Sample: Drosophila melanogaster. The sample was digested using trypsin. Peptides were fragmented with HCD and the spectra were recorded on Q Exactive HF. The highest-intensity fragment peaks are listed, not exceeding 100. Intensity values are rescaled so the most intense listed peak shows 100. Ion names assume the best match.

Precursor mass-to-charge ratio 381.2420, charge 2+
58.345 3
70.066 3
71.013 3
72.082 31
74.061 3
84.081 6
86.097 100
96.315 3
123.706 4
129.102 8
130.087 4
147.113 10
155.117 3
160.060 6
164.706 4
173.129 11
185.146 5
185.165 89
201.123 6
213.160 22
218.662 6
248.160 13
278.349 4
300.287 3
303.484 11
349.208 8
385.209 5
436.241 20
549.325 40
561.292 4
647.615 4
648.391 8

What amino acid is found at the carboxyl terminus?
K = lysine.

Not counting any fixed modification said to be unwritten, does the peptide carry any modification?
None.

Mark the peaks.
y(1) = 147.113, y(2) = 248.160, y(3) = 349.208, y(4) = 436.241, y(5) = 549.325, y(6) = 648.391, b(2) = 213.160, y(1)-H2O = 129.102, y(1)-NH3 = 130.087, a(2) = 185.165, internal-IS-CO = 173.129, internal-IS = 201.123, Imm-V = 72.082, Imm-T = 74.061, Imm-K-NH3 = 84.081, Imm-L/I = 86.097

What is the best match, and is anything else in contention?
* LVISTTK	high

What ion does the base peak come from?
m/z 86.097: Imm-L/I, the immonium ion of leucine or isoleucine.

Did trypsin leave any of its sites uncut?
None.

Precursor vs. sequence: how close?
m/z calculated: 381.2420. Resulting error: 0.0 ppm.

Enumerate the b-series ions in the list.
b2.